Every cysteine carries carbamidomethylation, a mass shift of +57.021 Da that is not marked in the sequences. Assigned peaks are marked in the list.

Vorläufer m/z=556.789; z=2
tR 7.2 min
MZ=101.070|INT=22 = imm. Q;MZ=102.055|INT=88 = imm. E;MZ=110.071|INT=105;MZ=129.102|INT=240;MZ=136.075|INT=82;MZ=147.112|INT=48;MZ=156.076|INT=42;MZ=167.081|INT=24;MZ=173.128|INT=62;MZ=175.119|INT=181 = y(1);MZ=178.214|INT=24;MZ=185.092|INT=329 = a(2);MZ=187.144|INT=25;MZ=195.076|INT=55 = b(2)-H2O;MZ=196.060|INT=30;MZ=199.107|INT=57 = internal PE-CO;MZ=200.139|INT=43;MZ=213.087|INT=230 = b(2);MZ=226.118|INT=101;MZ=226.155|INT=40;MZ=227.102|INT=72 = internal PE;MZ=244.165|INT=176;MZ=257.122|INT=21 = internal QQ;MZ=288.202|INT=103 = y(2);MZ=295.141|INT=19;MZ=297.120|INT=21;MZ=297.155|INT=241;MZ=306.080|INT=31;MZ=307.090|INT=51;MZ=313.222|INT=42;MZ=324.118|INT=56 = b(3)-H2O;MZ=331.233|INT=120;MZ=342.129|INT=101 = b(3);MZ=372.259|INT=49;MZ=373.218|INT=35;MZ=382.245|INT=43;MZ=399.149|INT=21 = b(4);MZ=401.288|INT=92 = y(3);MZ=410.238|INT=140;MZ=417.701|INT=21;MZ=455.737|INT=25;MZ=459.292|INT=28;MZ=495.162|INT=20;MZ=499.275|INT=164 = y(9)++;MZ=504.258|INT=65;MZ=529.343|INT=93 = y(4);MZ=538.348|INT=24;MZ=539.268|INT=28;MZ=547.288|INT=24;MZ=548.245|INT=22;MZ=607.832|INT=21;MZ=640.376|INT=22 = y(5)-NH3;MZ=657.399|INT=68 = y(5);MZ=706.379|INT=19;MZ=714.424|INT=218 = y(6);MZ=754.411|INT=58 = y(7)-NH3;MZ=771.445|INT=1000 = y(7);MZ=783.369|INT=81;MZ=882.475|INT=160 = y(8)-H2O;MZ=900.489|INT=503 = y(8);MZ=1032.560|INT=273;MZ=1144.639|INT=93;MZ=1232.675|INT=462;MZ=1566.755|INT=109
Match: DPEGGQQLLR (prob. 0.99)
Formula: C46H77N15O17
Calculated monoisotopic mass: 1111.5622 Da
Explained intensity: 54%
Bonds covered: 9 of 9
Residues whose order the peaks leave open: none

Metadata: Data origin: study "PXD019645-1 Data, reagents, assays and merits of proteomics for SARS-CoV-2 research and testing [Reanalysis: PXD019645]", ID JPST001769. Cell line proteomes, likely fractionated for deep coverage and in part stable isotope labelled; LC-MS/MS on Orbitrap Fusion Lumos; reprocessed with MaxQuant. The peptides come from proteins digested with trypsin. Instrument for these spectra: Orbitrap Fusion Lumos.